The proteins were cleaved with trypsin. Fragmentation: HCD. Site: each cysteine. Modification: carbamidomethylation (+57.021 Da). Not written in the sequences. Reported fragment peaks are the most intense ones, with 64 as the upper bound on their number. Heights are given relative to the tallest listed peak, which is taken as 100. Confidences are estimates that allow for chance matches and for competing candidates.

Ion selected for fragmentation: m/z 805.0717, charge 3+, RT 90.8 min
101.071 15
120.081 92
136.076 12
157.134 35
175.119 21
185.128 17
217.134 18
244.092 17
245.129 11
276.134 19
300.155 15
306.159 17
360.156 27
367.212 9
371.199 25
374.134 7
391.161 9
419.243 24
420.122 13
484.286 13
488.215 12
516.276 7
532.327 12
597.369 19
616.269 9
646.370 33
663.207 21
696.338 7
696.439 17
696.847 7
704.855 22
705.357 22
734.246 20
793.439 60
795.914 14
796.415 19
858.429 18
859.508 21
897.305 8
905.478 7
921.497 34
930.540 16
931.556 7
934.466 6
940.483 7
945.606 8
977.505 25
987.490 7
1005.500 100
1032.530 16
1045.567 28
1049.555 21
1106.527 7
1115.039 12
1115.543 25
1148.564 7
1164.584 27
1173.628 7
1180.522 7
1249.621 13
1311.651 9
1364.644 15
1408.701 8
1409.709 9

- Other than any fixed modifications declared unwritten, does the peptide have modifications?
  No modification to report.

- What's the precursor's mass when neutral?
  The calculation (m/z − 1.00728) × 3 returns 2412.193 Da.

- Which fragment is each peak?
    1005.500 b9
  120.081 Imm-F
  793.439 y6
  157.134 a2
  921.497 y7
  646.370 y5
  1164.584 y9
  360.156 PFD internal
  977.505 a9
  1115.543 y18²⁺ 13C
  419.243 y3
  705.357 y17³⁺
  704.855 y11²⁺
  175.119 y1
  1049.555 y8
  276.134 QF internal
  217.134 FP-CO internal
  858.429 b8
  244.092 DQ internal
  185.128 b2
  306.159 y2
  1032.530 y8-NH3
  300.155 b3
  1364.644 b12
  101.071 Imm-Q
  1249.621 b11
  488.215 PFDQ internal
  532.327 y4
  1115.039 y18²⁺
  245.129 FP internal
  391.161 FDQ internal
  1409.709 y11 13C
  616.269 PFDQQ internal
  1311.651 y10
  1408.701 y11
  987.490 b9-H2O
  1106.527 y18-NH3²⁺
  696.338 y11-NH3²⁺

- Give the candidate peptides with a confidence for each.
  ALDVTRDSFPFDQQFNILMR
Assignment confidence: 0.99
Not ruled out: -